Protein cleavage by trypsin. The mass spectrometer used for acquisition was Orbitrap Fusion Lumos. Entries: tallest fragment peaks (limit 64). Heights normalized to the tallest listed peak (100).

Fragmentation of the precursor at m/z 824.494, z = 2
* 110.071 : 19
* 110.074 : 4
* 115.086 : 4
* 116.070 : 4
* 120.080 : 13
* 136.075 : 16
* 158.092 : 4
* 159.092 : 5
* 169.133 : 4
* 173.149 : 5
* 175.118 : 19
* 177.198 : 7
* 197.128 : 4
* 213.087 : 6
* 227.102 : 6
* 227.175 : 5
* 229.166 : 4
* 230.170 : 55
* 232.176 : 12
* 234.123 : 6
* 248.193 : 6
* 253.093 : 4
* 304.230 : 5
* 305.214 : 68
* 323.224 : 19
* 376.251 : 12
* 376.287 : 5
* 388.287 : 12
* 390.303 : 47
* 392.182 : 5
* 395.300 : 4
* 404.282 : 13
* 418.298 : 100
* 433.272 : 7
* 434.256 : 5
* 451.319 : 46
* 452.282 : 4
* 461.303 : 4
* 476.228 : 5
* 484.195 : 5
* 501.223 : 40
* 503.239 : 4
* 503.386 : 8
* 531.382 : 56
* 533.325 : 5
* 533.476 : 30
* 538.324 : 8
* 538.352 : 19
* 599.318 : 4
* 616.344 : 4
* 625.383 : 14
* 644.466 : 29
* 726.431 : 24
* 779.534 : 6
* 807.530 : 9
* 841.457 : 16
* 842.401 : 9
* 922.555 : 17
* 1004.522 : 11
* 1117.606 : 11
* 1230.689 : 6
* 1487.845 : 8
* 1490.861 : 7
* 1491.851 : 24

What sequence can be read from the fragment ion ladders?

The precursor appears at m/z 824.494 with charge 2+; its neutral mass is 1646.973 Da.

Reading the y ions from the C-terminus, with water plus a proton (19.018) as the start:
y1 451.319: +432.301 = K(+304.21)
y2 538.352: +87.033 = S
y3 625.383: +87.031 = S
y4 726.431: +101.048 = T
y5 841.457: +115.026 = D
y6 1004.522: +163.065 = Y
y7 1117.606: +113.084 = L/I
y8 1230.689: +113.083 = L/I
From the end of the y ladder to the whole peptide (MH+): 417.29 = L/I with the terminal +304.21

Start at 1.007 (a proton) and follow the b series from the N-terminus:
b1 418.298: +417.291 = L/I with the terminal +304.21
b2 531.382: +113.084 = L/I
b3 644.466: +113.084 = L/I
b4 807.530: +163.064 = Y
b5 922.555: +115.025 = D

Match = [+304.2071]-IILYDTSSK[+304.2071], mass (calc.) = 1646.974 Da. These steps cannot tell L from I.

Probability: 99%
Ions assigned: 451.319: y1 +K[+304.2071] | 538.352: y2 +S | 625.383: y3 +S | 726.431: y4 +T | 841.457: y5 +D | 1004.522: y6 +Y | 1117.606: y7 +L | 1230.689: y8 +I | 418.298: b1 +[+304.2071]-I | 531.382: b2 +I | 644.466: b3 +L | 807.530: b4 +Y | 922.555: b5 +D | 390.303: a1 | 503.386: a2 | 779.534: a4 | 227.175: internal-IL | 392.182: internal-LYD | 136.075: imm(Y) | 305.214: whole tag